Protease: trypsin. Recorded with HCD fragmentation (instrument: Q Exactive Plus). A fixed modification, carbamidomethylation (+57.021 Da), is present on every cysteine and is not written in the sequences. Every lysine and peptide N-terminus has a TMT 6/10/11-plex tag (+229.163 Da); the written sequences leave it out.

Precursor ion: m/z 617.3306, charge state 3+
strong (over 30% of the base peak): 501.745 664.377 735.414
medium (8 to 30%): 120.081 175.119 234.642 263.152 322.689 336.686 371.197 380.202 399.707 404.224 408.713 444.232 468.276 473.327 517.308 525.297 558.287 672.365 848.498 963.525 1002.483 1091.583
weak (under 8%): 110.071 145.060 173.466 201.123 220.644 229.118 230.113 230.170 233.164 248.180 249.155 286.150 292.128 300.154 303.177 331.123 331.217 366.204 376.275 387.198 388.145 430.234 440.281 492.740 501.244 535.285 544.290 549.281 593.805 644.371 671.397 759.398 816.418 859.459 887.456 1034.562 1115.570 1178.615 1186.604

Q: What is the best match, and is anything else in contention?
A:
  THGFSGADLAFITQR (firm, 99%)

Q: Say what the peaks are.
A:
501.745,b8²⁺
735.414,y6
664.377,y5
517.308,y4
525.297,b3
408.713,b6²⁺
1002.483,b8
404.224,y3
848.498,y7
120.081,imm(F)
263.152,b3²⁺
399.707,b6-H2O²⁺
963.525,y8
468.276,b2
672.365,b4
380.202,b5²⁺
371.197,b5-H2O²⁺
336.686,b4²⁺
234.642,b2²⁺
175.119,y1
558.287,b9²⁺
444.232,b7²⁺
1091.583,y10
1178.615,y11
331.123,internal-SGAD
492.740,b8-H2O²⁺
593.805,b10²⁺
230.170,intact tag
387.198,y3-NH3
644.371,a4
816.418,b6
331.217,b1
1034.562,y9
759.398,b5
887.456,b7
286.150,y2-NH3
303.177,y2
201.123,internal-DL-CO
440.281,a2
300.154,internal-ADL
110.071,imm(H)
1186.604,b10
859.459,a7
229.118,internal-DL
230.113,internal-TQ
292.128,internal-GFS
549.281,b9-H2O²⁺
1115.570,b9
145.060,internal-SG

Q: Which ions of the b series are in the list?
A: b1, b2, b3, b4, b5, b6, b7, b8, b9 and b10.

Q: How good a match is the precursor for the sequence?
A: That is an error of +0.8 ppm, since the calculated m/z is 617.3301.

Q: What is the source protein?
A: Putative cell division control protein (CTHT_0027280, G0S6Y2, Chaetomium thermophilum), residues 696 to 710.

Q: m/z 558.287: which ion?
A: The peak at m/z 558.287 is b9²⁺: the first 9 residues (THGFSGADL), charge 2+.